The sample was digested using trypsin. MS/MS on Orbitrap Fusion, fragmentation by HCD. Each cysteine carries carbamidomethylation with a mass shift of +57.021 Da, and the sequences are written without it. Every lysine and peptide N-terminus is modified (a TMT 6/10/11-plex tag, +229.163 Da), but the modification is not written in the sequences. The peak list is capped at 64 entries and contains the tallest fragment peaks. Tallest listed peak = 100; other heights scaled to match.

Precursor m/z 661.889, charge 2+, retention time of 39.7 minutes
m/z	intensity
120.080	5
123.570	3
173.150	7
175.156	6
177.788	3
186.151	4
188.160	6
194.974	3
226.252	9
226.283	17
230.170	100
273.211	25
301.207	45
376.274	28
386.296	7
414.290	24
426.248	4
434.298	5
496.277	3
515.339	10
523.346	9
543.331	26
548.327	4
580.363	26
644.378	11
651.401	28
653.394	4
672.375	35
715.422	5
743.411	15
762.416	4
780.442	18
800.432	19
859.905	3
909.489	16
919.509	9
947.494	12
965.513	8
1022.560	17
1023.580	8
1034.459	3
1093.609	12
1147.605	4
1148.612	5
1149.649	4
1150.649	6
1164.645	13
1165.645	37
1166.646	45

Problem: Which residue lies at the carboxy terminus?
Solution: K, that is, lysine.

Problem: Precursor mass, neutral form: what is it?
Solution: 1321.763 Da, from (m/z − 1.00728) × 2.

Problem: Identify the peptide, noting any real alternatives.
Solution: ALEEAGFK
How sure: almost certain

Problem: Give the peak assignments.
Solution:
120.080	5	Imm-F
123.570	3	n/a
173.150	7	n/a
175.156	6	n/a
177.788	3	n/a
186.151	4	n/a
188.160	6	n/a
194.974	3	n/a
226.252	9	n/a
226.283	17	n/a
230.170	100	intact tag
273.211	25	a1
301.207	45	b1
376.274	28	y1
386.296	7	a2
414.290	24	b2
426.248	4	n/a
434.298	5	n/a
496.277	3	n/a
515.339	10	a3
523.346	9	y2
543.331	26	b3
548.327	4	n/a
580.363	26	y3
644.378	11	a4
651.401	28	y4
653.394	4	n/a
672.375	35	b4
715.422	5	n/a
743.411	15	b5
762.416	4	n/a
780.442	18	y5
800.432	19	b6
859.905	3	n/a
909.489	16	y6
919.509	9	a7
947.494	12	b7
965.513	8	n/a
1022.560	17	y7
1023.580	8	n/a
1034.459	3	n/a
1093.609	12	n/a
1147.605	4	n/a
1148.612	5	n/a
1149.649	4	n/a
1150.649	6	n/a
1164.645	13	n/a
1165.645	37	n/a
1166.646	45	n/a

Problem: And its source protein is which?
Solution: Calpain-2 catalytic subunit (CAPN2, P17655), residues 630 to 637.

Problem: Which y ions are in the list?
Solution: y1, y2, y3, y4, y5, y6 and y7.

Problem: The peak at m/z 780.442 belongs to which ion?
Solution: The ion y5 gives the peak at m/z 780.442; it corresponds to the last 5 residues (EAGFK), charge 1+.

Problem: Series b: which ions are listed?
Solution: b1, b2, b3, b4, b5, b6 and b7.